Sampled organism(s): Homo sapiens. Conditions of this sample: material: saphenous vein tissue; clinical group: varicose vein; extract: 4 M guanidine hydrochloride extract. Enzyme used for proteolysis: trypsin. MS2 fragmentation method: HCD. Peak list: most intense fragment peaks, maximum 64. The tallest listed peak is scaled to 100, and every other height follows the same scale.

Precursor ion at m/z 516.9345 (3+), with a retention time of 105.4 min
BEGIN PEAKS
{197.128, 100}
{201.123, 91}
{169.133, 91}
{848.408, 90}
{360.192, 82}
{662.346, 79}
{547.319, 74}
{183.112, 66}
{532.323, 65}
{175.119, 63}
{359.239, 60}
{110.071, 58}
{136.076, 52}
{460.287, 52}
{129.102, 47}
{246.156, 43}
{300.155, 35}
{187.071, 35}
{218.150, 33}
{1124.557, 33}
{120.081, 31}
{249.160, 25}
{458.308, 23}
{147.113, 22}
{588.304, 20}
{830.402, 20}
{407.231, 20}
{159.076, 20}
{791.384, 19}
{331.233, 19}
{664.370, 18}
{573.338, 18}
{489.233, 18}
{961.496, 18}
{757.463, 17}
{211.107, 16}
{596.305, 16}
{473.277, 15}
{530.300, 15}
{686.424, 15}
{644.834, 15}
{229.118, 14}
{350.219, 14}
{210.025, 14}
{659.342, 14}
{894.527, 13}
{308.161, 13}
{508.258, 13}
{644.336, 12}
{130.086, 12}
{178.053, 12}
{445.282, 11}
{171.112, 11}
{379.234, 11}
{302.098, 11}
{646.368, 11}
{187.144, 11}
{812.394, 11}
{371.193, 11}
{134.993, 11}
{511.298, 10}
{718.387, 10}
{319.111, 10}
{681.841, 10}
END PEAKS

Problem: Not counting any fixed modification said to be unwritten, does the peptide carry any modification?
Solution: Negative.

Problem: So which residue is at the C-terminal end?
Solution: Arginine (R)

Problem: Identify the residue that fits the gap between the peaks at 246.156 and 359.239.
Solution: The observed gap, 113.083, agrees with the residue mass of leucine or isoleucine (L/I), 113.084.

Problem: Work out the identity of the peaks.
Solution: 197.13 is int VP, 201.12 is a2, 169.13 is int VP-CO, 848.41 is y8, 360.19 is int PVY, 662.35 is y6, 547.32 is y5, 175.12 is y1, 359.24 is y3, 136.08 is Imm-Y, 460.29 is y4, 246.16 is y2, 300.16 is int IGE, 187.07 is int GE, 1124.56 is y10, 588.30 is b5, 830.40 is y8-H2O, 407.23 is b4-H2O, 159.08 is int GE-CO, 791.38 is y7, 961.50 is y9, 211.11 is b2-H2O, 473.28 is int PVYI, 530.30 is int PVYIG, 229.12 is b2, 659.34 is int PVYIGE, 308.16 is b3-H2O, 644.34 is y6-H2O, 171.11 is int IG, 302.10 is int GED

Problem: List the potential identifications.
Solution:
* EVPVYIGEDSTIAR [0.99]

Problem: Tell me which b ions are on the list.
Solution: b2 and b5.

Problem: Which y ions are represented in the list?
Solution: y1, y2, y3, y4, y5, y6, y7, y8, y9 and y10.